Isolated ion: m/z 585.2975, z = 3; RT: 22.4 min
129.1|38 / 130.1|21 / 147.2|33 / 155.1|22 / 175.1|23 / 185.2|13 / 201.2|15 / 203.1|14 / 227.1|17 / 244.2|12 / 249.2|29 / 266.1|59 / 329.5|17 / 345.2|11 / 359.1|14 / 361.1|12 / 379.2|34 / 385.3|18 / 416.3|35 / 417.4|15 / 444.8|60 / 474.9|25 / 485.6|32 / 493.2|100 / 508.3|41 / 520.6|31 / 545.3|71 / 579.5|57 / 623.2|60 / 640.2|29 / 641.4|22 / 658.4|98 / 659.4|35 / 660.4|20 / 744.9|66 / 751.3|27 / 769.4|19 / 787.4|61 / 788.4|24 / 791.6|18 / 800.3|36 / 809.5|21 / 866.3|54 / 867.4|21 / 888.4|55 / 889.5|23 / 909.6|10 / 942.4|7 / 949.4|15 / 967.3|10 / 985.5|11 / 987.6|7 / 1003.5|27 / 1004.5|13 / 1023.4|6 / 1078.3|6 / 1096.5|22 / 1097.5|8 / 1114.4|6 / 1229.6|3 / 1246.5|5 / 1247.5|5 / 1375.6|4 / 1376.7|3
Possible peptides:
1. HQLEDQDTEIERLK - 0.99
PTMs: none | Calculated mass: 1752.8642 Da | Bond coverage: 11 of 13 | Residues the ladder does not order: H1-Q2, R12-L13
Fragment assignments: 129.1 = y1-H2O; 147.2 = y1; 266.1 = b2; 361.1 = b3-H2O; 379.2 = b3; 416.3 = y3; 444.8 = y7 2+; 508.3 = b4; 545.3 = y4; 579.5 = p-H2O 3+; 623.2 = b5; 658.4 = y5; 659.4 = y5 isotope; 744.9 = y12 2+; 751.3 = b6; 769.4 = y6-H2O; 787.4 = y6; 788.4 = y6 isotope; 866.3 = b7; 867.4 = b7 isotope; 888.4 = y7; 889.5 = y7 isotope; 949.4 = b8-H2O; 967.3 = b8; 985.5 = y8-H2O; 1003.5 = y8; 1004.5 = y8 isotope; 1078.3 = b9-H2O; 1096.5 = b9; 1097.5 = b9 isotope; 1229.6 = y10-NH3; 1246.5 = y10; 1375.6 = y11; 1376.7 = y11 isotope

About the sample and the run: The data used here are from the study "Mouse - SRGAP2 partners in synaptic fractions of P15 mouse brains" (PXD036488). The biological source of the sample is Mus musculus. Protein digestion was performed with trypsin. Fragmentation by HCD; spectra measured on Orbitrap Fusion. Low-resolution MS/MS; allow 0.5 m/z on fragment masses.